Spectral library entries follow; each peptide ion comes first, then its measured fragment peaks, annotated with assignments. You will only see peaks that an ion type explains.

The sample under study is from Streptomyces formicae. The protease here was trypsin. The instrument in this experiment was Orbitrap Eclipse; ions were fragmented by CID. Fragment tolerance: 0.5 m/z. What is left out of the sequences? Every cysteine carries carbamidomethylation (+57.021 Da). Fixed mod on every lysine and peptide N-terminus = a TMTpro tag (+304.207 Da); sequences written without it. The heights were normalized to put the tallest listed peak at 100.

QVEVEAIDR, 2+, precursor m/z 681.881
(433.20,12) b1
(474.28,28) y4
(475.25,7) y4 M+1
(585.29,9) y5-H2O
(661.36,26) b3
(662.37,8) b3 M+1
(672.83,100) prec-H2O++
(702.39,12) y6
(760.36,7) b4
(889.41,24) b5
(930.53,11) y8
(931.48,8) y8 M+1
(960.51,11) b6
(1073.61,8) b7
(1188.64,49) b8
(1189.55,12) b8 M+1
Chance of being right: 99%

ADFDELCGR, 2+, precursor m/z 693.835
(348.26,3) a1
(376.16,9) b1
(491.22,51) b2
(505.29,20) y4
(616.26,3) y5-H2O
(634.27,94) y5
(638.25,4) b3
(639.40,2) b3 M+1
(684.86,17) prec-H2O++
(753.39,100) b4
(754.19,4) b4 M+1
(879.32,2) y7-NH3
(882.42,29) b5
(896.45,73) y7
(897.45,11) y7 M+1
(995.48,19) b6
(996.53,3) b6 M+1
(1011.43,15) y8
(1012.41,3) y8 M+1
(1155.50,10) b7
(1212.54,8) b8
(1213.49,7) b8 M+1
Chance of being right: 99%

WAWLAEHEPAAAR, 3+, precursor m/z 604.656
(376.16,24) y7++
(388.26,13) y4
(476.23,34) y9++
(485.27,100) y5
(491.25,31) b1
(531.43,23) b6++
(596.30,23) y6-H2O
(614.27,41) y6
(661.49,14) y12++
(664.33,82) b8++
(748.36,40) b3 or b10++
(751.34,38) y7
(819.36,16) b12++
(861.39,32) b4
(880.37,25) y8
(932.53,17) b5
(951.41,18) y9
(1061.54,31) b6
Chance of being right: 99%